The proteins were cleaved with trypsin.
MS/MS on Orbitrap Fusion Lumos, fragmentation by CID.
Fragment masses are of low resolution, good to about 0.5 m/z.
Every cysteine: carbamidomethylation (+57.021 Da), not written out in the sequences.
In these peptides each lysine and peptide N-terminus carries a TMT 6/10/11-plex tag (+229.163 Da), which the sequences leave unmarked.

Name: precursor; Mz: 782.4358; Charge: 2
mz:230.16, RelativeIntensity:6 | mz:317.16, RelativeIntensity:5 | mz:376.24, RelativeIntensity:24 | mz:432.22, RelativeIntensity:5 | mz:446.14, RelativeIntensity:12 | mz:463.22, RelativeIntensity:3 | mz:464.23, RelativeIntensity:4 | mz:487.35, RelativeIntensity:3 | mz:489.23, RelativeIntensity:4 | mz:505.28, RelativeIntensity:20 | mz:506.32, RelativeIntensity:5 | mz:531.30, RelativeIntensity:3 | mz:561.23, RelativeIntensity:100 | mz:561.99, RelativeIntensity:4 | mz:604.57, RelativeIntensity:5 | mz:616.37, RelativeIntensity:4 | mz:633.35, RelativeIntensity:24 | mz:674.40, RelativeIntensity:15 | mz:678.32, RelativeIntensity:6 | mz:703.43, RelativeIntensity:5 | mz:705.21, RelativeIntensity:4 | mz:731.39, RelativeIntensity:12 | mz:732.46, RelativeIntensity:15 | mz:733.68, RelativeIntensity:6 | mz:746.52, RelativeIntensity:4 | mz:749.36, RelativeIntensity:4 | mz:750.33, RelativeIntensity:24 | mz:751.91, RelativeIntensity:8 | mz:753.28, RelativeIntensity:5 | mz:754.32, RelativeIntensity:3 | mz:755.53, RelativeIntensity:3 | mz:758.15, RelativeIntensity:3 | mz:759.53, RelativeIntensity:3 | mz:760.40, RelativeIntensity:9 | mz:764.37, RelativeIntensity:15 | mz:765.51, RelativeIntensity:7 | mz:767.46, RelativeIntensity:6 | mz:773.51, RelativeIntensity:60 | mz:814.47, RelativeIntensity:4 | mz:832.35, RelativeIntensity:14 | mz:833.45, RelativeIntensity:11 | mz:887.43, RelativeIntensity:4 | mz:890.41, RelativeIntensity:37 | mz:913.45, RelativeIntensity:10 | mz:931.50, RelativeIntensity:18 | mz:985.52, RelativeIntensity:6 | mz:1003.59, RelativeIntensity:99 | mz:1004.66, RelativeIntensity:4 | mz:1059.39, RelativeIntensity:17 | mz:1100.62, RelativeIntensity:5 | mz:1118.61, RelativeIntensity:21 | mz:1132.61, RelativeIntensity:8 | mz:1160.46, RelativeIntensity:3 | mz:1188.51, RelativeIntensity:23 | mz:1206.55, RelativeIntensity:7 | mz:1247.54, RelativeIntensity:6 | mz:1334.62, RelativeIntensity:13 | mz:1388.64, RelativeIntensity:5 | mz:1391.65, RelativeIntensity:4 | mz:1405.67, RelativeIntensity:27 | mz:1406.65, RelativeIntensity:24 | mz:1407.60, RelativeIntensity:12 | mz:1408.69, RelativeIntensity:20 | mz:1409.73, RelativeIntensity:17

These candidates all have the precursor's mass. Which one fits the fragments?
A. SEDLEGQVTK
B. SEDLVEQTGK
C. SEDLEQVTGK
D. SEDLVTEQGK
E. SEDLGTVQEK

Option E. Matched b and y ions stand at 10 for A, 11 for B, 12 for C, 11 for D and 18 for E.

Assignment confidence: 0.99
Fragment assignments:
- 376.24: y1+
- 505.28: y2+
- 633.35: y3+
- 732.46: y4+
- 833.45: y5+
- 890.41: y6+
- 1003.59: y7+
- 1118.61: y8+
- 1247.54: y9+
- 317.16: b1+
- 446.14: b2+
- 561.23: b3+
- 674.40: b4+
- 731.39: b5+
- 832.35: b6+
- 931.50: b7+
- 1059.39: b8+
- 1188.51: b9+
- 487.35: y2-H2O+
- 616.37: y3-NH3+
- 985.52: y7-H2O+
- 1100.62: y8-H2O+
- 814.47: b6-H2O+
- 913.45: b7-H2O+
- 703.43: a5+
- 773.51: p-H2O++
- 506.32: y2+ isotope
- 1004.66: y7+ isotope